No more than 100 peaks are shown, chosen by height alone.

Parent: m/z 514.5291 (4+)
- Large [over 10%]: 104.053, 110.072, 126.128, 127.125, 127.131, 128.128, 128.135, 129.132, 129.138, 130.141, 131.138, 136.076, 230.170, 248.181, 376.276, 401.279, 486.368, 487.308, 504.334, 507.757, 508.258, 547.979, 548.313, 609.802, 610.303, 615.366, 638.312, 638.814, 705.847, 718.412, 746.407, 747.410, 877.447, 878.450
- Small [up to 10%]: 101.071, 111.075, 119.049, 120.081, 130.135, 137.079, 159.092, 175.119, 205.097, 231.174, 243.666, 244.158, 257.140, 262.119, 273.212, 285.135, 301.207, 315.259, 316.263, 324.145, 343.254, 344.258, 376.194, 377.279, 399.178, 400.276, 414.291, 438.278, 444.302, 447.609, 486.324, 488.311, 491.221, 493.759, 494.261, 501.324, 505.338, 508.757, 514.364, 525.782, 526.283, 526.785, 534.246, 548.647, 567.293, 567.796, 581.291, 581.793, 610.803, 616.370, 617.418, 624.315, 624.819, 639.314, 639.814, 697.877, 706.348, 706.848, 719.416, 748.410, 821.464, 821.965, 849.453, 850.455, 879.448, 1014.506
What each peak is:
y1 +K[TMT6plex]: 376.276
y2 +Q: 504.334
y3 +I: 617.418
b1 +[TMT6plex]-A: 301.207
b2 +L: 414.291
b3 +S: 501.324
b4 +N: 615.366
b5 +M: 746.407
b6 +M: 877.447
b7 +H: 1014.506
b7^2: 507.757
b8^2 +F: 581.291
b9^2 +G: 609.802
b10^2 +G: 638.312
y2-18: 486.324
y2-17: 487.308
y2-17^2: 244.158
a1: 273.212
a5: 718.412
a6: 849.453
int. FG: 205.097
int. HF-28: 257.140
int. FGG: 262.119
int. HF: 285.135
int. HFGG: 399.178
immonium Q: 101.071
immonium M: 104.053
immonium H: 110.072
immonium F: 120.081
immonium Y: 136.076
cleaved tag: 230.170
tag reporter: 126.128
tag reporter: 127.125
tag reporter: 127.131
tag reporter: 128.128
tag reporter: 128.135
tag reporter: 129.132
tag reporter: 129.138
tag reporter: 130.135
tag reporter: 130.141
tag reporter: 131.138
immonium H isotope: 111.075
immonium Y isotope: 137.079
cleaved tag isotope: 231.174
y1 isotope: 377.279
y2-17 isotope: 488.311
y2 isotope: 505.338
b7^2 isotope: 508.258
b7^2 2nd isotope: 508.757
b8^2 isotope: 581.793
b9^2 isotope: 610.303
b9^2 2nd isotope: 610.803
b4 isotope: 616.370
b10^2 isotope: 638.814
b10^2 2nd isotope: 639.314
b10^2 3rd isotope: 639.814
a5 isotope: 719.416
b5 isotope: 747.410
b5 2nd isotope: 748.410
a6 isotope: 850.455
b6 isotope: 878.450
b6 2nd isotope: 879.448
Assignment: [TMT6plex]-ALSNMMHFGGYIQK[TMT6plex]
Estimated confidence: 99%
Alternatives: -
PTMs: a TMT 6/10/11-plex tag on the N-terminus and a TMT 6/10/11-plex tag on K14 | Molecular formula: C87[13C]8H149N21[15N]2O23S2 | Calculated monoisotopic mass: 2054.0847 Da | Precursor mass error: +1.3 ppm | Matched intensity: 81% | Protein: Troponin T, cardiac muscle (Tnnt2, P50752) | Taxon: Mus musculus

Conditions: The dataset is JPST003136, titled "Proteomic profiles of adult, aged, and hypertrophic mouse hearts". Origin (species): Mus musculus. Recorded for this sample: strain: C57BL/6J; material: heart left ventricle. Digestion protease: trypsin. Instrument = Q Exactive; fragmentation = HCD.